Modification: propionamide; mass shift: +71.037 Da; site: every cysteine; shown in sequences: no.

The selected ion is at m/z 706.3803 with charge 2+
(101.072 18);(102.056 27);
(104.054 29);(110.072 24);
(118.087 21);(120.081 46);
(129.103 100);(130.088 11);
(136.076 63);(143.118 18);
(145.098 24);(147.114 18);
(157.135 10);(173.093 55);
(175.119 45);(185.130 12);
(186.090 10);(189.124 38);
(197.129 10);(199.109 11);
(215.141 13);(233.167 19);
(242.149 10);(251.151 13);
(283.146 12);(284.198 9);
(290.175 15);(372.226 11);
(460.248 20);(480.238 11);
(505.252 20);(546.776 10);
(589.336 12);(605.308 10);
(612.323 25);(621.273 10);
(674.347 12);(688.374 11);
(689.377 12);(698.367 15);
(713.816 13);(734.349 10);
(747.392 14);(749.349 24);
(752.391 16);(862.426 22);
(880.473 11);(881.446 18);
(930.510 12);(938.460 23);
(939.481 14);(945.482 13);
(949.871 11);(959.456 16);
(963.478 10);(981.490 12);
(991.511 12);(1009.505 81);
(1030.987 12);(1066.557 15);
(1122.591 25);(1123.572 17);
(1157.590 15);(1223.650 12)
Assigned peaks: 1009.505 is b9; 136.076 is immonium Y; 120.081 is immonium F; 189.124 is y2; 102.056 is immonium E; 612.323 is b11++; 1122.591 is b10; 938.460 is b8; 118.087 is y1; 505.252 is b9++; 233.167 is a2; 881.446 is b7; 752.391 is b6; 290.175 is y3; 589.336 is b5; 991.511 is b9-H2O; 1223.650 is b11; 372.226 is b3-NH3; 242.149 is internal GAI
Possible sequences:
1) LFKEAYEGAITAV (99%)
Modifications: none; Monoisotopic mass: 1410.7395 Da; Explained intensity: 38%; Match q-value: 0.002; Termini: one end was not made by the enzyme

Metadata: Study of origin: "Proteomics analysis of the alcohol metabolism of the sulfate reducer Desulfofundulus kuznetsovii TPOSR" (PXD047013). The material is from Desulfofundulus sp. TPOSR. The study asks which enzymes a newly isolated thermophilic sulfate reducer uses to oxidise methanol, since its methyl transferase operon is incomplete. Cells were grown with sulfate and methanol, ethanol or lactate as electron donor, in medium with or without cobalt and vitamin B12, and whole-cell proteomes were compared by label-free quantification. Sample details: strain: TPOSR (DSM 110707); genome: GCF_011393055.1; material: cells; treatment: lactate (20 mM) as electron donor; time: mid-exponential phase. Enzyme used for proteolysis: trypsin. Fragmentation was carried out by HCD, with Orbitrap Exploris 480 as the instrument.